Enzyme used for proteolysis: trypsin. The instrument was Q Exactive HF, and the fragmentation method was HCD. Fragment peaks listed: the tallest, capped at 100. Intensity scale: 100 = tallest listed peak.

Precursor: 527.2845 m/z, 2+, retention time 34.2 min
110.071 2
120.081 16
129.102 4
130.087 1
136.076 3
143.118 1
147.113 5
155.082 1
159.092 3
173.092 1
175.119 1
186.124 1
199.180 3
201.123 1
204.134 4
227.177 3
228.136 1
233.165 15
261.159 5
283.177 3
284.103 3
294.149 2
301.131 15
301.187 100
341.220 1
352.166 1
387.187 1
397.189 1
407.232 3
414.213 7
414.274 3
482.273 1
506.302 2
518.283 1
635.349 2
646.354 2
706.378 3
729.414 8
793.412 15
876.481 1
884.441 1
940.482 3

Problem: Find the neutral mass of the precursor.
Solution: 1052.554 Da [(m/z − 1.00728) × 2].

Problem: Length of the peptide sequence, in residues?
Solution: Length: 9 residues.

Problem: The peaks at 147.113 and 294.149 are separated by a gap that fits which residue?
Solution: With a residue mass of 147.035, methionine (M) with oxidation matches the gap of 147.036.

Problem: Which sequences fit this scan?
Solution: LFSAEVLM[Oxidation]K
Confidence in the match: very strong, 99%

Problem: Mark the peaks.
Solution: 120.081 (imm. F), 129.102 (y1-H2O), 130.087 (y1-NH3), 147.113 (y1), 233.165 (a2), 261.159 (b2), 294.149 (y2), 387.187 (internal-SAEV), 407.232 (y3), 506.302 (y4), 518.283 (precursor-H2O 2+), 635.349 (y5), 706.378 (y6), 729.414 (y7-CH4SO), 793.412 (y7), 876.481 (y8-CH4SO), 940.482 (y8)